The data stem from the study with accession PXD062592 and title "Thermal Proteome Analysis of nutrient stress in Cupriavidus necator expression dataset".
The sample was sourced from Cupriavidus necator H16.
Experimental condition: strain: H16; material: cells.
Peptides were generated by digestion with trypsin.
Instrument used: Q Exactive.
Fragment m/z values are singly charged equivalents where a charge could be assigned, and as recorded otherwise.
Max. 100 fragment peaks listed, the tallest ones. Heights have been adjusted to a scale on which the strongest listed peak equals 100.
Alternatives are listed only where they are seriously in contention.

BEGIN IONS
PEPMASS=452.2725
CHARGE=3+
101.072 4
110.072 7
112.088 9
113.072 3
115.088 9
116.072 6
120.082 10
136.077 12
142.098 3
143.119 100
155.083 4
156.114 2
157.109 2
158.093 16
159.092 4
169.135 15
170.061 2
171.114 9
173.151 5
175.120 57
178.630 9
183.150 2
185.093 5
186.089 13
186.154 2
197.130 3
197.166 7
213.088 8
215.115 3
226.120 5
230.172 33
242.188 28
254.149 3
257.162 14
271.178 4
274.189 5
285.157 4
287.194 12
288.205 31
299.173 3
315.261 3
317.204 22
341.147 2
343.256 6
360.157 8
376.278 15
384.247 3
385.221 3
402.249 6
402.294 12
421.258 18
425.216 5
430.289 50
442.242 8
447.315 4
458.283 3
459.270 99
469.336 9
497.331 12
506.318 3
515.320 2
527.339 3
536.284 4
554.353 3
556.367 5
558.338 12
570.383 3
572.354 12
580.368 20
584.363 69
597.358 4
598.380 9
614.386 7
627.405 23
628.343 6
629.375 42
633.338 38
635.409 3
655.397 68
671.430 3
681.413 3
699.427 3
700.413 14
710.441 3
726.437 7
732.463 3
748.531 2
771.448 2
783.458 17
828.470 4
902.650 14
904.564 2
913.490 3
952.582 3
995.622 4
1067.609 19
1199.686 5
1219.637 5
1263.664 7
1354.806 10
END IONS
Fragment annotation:
* 175.120 = y1
* 274.189 = y2
* 402.249 = y3
* 459.270 = y4
* 572.354 = y5
* 629.375 = y6
* 700.413 = y7
* 771.448 = y8
* 828.470 = y9
* 317.204 = b1
* 430.289 = b2
* 527.339 = b3
* 584.363 = b4
* 655.397 = b5
* 726.437 = b6
* 783.458 = b7
* 157.109 = y1-H2O
* 158.093 = y1-NH3
* 257.162 = y2-NH3
* 385.221 = y3-NH3
* 442.242 = y4-NH3
* 402.294 = a2
* 556.367 = a4
* 627.405 = a5
* 1354.806 = prec
* 143.119 = internal GI-CO
* 155.083 = internal PG
* 171.114 = internal GI
* 186.089 = internal GQ
* 226.120 = internal PGA
* 285.157 = internal GQV
* 299.173 = internal IGQ
* 101.072 = immonium Q
* 112.088 = immonium R-NH3
* 230.172 = tag ion
Match: (+229.16)-SLPGAAGIGQVR, probability 99%
Mods: a TMT 6/10/11-plex tag on the N-terminus; Molecular formula: C56[13C]4H104N17[15N]O17; Intensity explained: 61%; Backbone bonds with an ion: 11 of 11; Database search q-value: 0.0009; Measured neutral mass: 1353.796 Da